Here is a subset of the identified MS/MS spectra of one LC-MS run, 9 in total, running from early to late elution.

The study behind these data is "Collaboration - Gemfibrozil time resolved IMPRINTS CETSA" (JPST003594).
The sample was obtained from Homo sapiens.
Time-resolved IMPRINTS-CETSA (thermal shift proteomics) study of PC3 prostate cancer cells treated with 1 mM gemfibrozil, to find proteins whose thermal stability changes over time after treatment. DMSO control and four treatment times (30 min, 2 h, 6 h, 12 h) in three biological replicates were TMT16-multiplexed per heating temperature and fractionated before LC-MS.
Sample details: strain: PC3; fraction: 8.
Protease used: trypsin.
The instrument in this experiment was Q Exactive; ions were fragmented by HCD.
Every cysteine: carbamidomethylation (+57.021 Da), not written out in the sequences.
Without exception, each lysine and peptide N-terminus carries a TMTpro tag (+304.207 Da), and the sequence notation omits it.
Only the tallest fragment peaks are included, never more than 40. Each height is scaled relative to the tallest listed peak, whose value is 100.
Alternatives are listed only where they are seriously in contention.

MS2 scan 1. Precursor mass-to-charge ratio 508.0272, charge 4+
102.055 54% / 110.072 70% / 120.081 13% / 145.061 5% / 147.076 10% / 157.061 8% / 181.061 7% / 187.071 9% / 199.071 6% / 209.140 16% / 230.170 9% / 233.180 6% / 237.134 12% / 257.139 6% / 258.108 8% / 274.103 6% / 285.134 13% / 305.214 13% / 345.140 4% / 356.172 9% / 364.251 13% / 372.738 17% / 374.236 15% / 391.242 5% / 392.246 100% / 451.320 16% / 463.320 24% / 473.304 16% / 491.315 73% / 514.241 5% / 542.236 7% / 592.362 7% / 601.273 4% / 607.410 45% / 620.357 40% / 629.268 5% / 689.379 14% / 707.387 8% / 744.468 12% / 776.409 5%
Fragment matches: y1 +K 451.32, y3 +VG 607.41, y4 +H 744.47, y4^2+ 372.74, b1 +S 392.25, b2 +V 491.32, b3 +E 620.36, b4 +S 707.39, b2-18 473.30, b4-18 689.38, b5-18 776.41, a1 364.25, a2 463.32, a3 592.36, internal-SG 145.06, internal-GE 187.07, internal-HV-28 209.14, internal-HV 237.13, internal-FH-28 257.14, internal-GEA 258.11, internal-SGE 274.10, internal-FH 285.13, internal-SGEA 345.14, internal-AFH 356.17, Imm-E 102.06, Imm-H 110.07, Imm-F 120.08, whole tag 305.21
Matches: {"SVESSSGEAFHVGK": "very strong"}
Chemical formula: C76[13C]14H143N19[15N]4O29 | Backbone bonds with an ion: 7 of 13 | Species: Bos taurus | Precursor neutral mass: 2028.080 Da

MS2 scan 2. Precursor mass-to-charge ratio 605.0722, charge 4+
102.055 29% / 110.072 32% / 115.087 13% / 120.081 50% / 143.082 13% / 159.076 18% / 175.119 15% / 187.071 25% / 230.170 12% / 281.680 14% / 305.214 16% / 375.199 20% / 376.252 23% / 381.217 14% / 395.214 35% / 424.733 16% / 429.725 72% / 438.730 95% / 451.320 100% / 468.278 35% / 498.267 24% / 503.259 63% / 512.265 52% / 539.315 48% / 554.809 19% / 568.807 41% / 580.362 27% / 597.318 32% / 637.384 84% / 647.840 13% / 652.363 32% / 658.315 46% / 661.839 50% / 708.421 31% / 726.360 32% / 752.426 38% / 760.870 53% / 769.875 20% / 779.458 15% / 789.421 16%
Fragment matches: y1 +K 451.32, y2 +E 580.36, y3 +G 637.38, y4 +A 708.42, y5 +A 779.46, b1 +Y 468.28, b3 +PS 652.36, b4 +H 789.42, b4^2+ 395.21, b5^2+ +S 438.73, b6^2+ +F 512.27, b7^2+ +I 568.81, b8^2+ +G 597.32, b9^2+ +E 661.84, b10^2+ +E 726.36, b11^2+ +S 769.88, y2-18^2+ 281.68, b5-18^2+ 429.73, b6-18^2+ 503.26, b11-18^2+ 760.87, internal-AA-28 115.09, internal-AA 143.08, internal-GE-28 159.08, internal-GE 187.07, Imm-E 102.06, Imm-H 110.07, Imm-F 120.08, whole tag 305.21
Matches: {"YPSHSFIGEESVAAGEK isolated at M+1": "very strong"}
Chemical formula: C96[13C]14H168N22[15N]4O34 | Backbone bonds with an ion: 15 of 16 | Species: Homo sapiens | Precursor neutral mass: 2416.260 Da (M+1 peak)

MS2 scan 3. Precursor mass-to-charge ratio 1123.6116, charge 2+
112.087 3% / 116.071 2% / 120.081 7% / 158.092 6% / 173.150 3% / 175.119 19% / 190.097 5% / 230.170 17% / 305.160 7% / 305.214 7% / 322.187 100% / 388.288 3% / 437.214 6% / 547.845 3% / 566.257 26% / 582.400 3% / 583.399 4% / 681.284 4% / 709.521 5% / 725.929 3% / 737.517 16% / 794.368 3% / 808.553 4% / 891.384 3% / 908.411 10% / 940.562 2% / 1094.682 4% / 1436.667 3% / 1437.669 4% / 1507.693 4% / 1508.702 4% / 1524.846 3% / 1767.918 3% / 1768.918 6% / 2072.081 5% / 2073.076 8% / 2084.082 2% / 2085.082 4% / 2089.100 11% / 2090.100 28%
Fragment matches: y1 +R 175.12, y2 +F 322.19, y3 +D 437.21, y4 +E 566.26, y5 +D 681.28, y6 +I 794.37, y7 +N 908.41, y12 1436.67, y13 +A 1507.69, b1 +K 737.52, b2 +A 808.55, b5 +GTQ 1094.68, b8^2+ +IEN 725.93, y1-17 158.09, y2-17 305.16, y7-17 891.38, a1 709.52, Imm-R-17 112.09, Imm-F 120.08, whole tag 305.21, y12 isotope 1437.67, y13 isotope 1508.70
Matches: {"KAGTQIENIDEDFR isolated at M+2": "very strong"}
Chemical formula: C85[13C]14H160N22[15N]4O32 | Backbone bonds with an ion: 10 of 13 | Species: Homo sapiens | Precursor neutral mass: 2245.209 Da (M+2 peak)

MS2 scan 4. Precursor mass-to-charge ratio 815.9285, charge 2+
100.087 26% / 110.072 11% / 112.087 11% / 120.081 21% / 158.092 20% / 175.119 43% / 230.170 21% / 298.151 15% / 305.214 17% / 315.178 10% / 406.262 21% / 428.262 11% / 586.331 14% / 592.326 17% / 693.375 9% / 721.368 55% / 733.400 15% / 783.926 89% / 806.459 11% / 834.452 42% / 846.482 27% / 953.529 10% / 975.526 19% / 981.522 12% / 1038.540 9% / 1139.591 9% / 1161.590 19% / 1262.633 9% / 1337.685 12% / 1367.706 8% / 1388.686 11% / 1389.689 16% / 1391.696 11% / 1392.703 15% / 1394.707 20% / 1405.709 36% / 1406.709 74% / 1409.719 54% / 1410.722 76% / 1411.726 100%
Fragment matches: y1 +R 175.12, b1 +T 406.26, b3 +GE 592.33, b4 +E 721.37, b5 +I 834.45, b6 +F 981.52, b7 +G 1038.54, b8 +T 1139.59, y1-17 158.09, y3-64 315.18, y4-64 428.26, y6-64 586.33, y7-64 733.40, y8-64 846.48, y9-64 975.53, y11-64 1161.59, a4 693.38, a5 806.46, a6 953.53, precursor-64^2+ 783.93, Imm-R-17 112.09, Imm-F 120.08, whole tag 305.21
Matches: {"TGEEIFGTIGM[Oxidation]R": "very strong"}
Chemical formula: C64[13C]7H116N16[15N]2O23S | Backbone bonds with an ion: 8 of 11 | Species: Homo sapiens | Precursor neutral mass: 1629.842 Da

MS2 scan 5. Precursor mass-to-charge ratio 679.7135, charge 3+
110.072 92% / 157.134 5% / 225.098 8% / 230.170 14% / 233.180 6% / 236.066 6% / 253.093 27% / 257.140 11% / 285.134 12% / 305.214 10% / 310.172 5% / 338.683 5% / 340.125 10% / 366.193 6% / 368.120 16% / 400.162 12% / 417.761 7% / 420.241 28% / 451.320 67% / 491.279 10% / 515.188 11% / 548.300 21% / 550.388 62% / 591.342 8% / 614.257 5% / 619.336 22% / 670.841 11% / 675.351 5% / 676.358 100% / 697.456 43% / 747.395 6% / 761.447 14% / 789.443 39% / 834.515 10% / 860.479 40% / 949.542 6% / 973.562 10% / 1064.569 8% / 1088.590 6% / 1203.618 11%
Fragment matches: y1 +K 451.32, b1 +N[Deamidated] 420.24, b2 +Q 548.30, b3 +Q 676.36, b4 +I 789.44, b5 +A 860.48, a4 761.45, whole tag 305.21
Matches: {"N[Deamidated]QQIARPSQEEK": "very strong"}
Chemical formula: C74[13C]14H147N21[15N]4O29 | Backbone bonds with an ion: 6 of 11 | Species: Homo sapiens | Precursor neutral mass: 2036.119 Da

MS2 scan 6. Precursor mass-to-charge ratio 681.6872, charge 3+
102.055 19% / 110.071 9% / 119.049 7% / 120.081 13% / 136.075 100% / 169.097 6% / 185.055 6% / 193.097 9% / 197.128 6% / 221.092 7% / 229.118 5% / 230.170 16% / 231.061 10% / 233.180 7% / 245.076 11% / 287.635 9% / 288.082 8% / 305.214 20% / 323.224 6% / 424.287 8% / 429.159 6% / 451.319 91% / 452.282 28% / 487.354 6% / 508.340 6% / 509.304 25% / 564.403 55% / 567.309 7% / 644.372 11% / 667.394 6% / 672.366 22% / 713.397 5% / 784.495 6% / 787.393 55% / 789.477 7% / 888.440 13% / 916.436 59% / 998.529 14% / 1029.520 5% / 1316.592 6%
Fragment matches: y1 +K 451.32, y2 +L 564.40, b1 +F 452.28, b2 +G 509.30, b3 +Y 672.37, b4 +D 787.39, b5 +E 916.44, b6 +I 1029.52, b9 +DN[Deamidated]G 1316.59, a1 424.29, a3 644.37, a5 888.44, internal-GY-28 193.10, internal-GY 221.09, internal-ID 229.12, internal-DN[Deamidated] 231.06, internal-DE 245.08, internal-DN[Deamidated]G 288.08, Imm-E 102.06, Imm-F 120.08, Imm-Y 136.08, whole tag 305.21
Matches: {"FGYDEIDN[Deamidated]GYLK": "strong"}
Chemical formula: C82[13C]14H141N15[15N]4O29 | Backbone bonds with an ion: 9 of 11 | Species: Homo sapiens | Precursor neutral mass: 2042.040 Da

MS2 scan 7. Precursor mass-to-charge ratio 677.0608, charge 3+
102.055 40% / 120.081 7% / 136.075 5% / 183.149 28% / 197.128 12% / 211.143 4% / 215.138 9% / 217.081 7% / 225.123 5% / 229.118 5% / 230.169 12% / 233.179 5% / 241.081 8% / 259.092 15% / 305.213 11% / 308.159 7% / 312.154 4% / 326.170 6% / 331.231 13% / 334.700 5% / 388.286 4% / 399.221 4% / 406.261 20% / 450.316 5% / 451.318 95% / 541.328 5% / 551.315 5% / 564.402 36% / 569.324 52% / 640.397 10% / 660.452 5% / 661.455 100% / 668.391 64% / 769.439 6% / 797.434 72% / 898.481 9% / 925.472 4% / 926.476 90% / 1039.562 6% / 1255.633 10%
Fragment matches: y1 +K 451.32, y2 +I 564.40, y3 +P 661.46, y3^2+ 331.23, b1 +T 406.26, b2 +Y 569.32, b3 +V 668.39, b4 +E 797.43, b5 +E 926.48, b6 +I 1039.56, b8 +TD 1255.63, b2-18 551.32, a2 541.33, a3 640.40, a4 769.44, a5 898.48, internal-LP-28 183.15, internal-IT-18 197.13, internal-LP 211.14, internal-IT 215.14, internal-TD 217.08, internal-VE 229.12, internal-EE-18 241.08, internal-EE 259.09, internal-DLP 326.17, Imm-E 102.06, Imm-Y 136.08, whole tag 305.21
Matches: {"TYVEEITDLPIK": "very strong"}
Chemical formula: C81[13C]14H155N15[15N]4O28 | Backbone bonds with an ion: 10 of 11 | Species: Homo sapiens | Precursor neutral mass: 2028.161 Da

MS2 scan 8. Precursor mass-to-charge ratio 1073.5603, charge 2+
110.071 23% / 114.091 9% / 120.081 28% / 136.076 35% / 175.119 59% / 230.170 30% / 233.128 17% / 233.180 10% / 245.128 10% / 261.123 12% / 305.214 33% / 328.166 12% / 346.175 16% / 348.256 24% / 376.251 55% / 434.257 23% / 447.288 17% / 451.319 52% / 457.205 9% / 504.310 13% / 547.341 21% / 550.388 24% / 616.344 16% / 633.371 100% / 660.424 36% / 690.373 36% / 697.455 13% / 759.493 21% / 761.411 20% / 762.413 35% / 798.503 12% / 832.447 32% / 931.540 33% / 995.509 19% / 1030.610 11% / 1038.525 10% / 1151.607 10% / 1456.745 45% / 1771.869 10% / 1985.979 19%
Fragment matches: y1 +R 175.12, y5 633.37, y6 +E 762.41, y8 +FE 1038.53, y9 +I 1151.61, y12 +AAY 1456.75, b1 +A 376.25, b2 +A 447.29, b3 +G 504.31, b5 +AD 690.37, b6 +A 761.41, b7 +A 832.45, b8 +Y 995.51, y5-17 616.34, a1 348.26, internal-PF 245.13, internal-PFT-18 328.17, internal-PFT 346.18, Imm-F 120.08, Imm-Y 136.08, whole tag 305.21
Matches: {"AAGADAAYIFEEPFTIR": "very strong"}
Chemical formula: C93[13C]7H149N21[15N]2O29 | Backbone bonds with an ion: 11 of 16 | Species: Homo sapiens | Precursor neutral mass: 2145.106 Da

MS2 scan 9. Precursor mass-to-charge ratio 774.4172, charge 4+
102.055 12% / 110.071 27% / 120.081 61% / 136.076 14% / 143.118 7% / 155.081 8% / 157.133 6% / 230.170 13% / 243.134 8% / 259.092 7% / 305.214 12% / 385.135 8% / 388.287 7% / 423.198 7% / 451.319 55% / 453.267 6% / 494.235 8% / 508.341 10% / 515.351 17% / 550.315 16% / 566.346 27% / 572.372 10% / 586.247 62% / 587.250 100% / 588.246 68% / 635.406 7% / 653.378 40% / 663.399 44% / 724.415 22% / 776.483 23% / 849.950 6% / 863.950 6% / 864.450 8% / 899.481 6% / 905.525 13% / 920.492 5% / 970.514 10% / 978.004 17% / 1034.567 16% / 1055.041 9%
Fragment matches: y1 +K 451.32, y2 +D 566.35, y3 +S 653.38, y4 +A 724.42, b3 +TSG 550.32, b4 +L 663.40, b5 +L 776.48, b6 +E 905.53, b7 +E 1034.57, b14^2+ 863.95, b15^2+ +L 920.49, b16^2+ +D 978.00, b18^2+ +PG 1055.04, a4 635.41, internal-PG 155.08, internal-LE 243.13, internal-EE 259.09, internal-GHLD 423.20, Imm-E 102.06, Imm-H 110.07, Imm-F 120.08, whole tag 305.21, b14^2+ isotope 864.45
Matches: {"TSGLLEELNAEAGHLDPGFLASDK isolated at M+2": "very strong"}
Chemical formula: C124[13C]14H220N30[15N]4O45 | Backbone bonds with an ion: 13 of 23 | Species: Homo sapiens | Precursor neutral mass: 3093.640 Da (M+2 peak)